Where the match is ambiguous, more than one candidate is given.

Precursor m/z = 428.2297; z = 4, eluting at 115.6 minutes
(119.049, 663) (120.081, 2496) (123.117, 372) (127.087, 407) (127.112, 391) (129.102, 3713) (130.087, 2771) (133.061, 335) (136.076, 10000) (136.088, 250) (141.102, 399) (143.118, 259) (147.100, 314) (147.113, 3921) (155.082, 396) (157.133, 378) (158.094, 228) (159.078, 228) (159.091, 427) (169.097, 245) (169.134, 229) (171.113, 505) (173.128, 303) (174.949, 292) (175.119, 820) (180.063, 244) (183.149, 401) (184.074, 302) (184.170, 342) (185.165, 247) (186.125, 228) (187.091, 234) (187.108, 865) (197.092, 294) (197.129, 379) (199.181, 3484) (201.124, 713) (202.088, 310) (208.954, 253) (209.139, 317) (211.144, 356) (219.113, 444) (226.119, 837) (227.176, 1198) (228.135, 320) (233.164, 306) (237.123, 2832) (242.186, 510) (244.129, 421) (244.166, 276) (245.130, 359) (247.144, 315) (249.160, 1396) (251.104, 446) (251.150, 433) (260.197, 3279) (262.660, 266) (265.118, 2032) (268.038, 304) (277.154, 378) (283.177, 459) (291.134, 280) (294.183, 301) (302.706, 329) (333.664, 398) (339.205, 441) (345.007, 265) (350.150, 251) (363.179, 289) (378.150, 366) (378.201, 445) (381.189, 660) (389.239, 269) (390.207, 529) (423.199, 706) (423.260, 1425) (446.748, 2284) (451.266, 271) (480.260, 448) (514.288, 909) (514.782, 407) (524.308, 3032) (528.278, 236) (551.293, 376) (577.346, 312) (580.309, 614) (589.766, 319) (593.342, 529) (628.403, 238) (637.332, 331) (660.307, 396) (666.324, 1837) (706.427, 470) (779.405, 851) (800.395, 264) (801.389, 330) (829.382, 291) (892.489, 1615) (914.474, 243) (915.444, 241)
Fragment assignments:
| m/z | ion |
|---|---|
| 147.11 | y1 |
| 260.20 | y2 |
| 423.26 | y3 |
| 524.31 | y4 |
| 262.66 | y4^2+ |
| 227.18 | b2 |
| 706.43 | b6 |
| 389.24 | b7^2+ |
| 892.49 | b8 |
| 446.75 | b8^2+ |
| 528.28 | b9^2+ |
| 129.10 | y1-H2O |
| 130.09 | y1-NH3 |
| 242.19 | y2-H2O |
| 637.33 | y5-H2O |
| 800.40 | y6-H2O |
| 801.39 | y6-NH3 |
| 199.18 | a2 |
| 143.12 | internal LG-CO |
| 171.11 | internal LG |
| 237.12 | internal TY-CO |
| 244.13 | internal GK[Carboxymethyl] |
| 249.16 | internal YL-CO |
| 265.12 | internal TY |
| 277.15 | internal YL |
| 378.20 | internal TYL |
| 381.19 | internal GK[Carboxymethyl]H |
| 423.20 | internal HVAD |
| 480.26 | internal GK[Carboxymethyl]HV |
| 136.08 | imm Y |
Top hit: ILGK[Carboxymethyl]HVADYMTYLK
Certainty: 70%
Precursor neutral mass: 1708.890 Da

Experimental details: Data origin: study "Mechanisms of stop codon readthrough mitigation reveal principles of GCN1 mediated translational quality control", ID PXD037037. Species in the dataset: Caenorhabditis elegans and Homo sapiens. Cleavage enzyme: trypsin. Tandem mass spectra were obtained on Q Exactive HF by means of HCD fragmentation.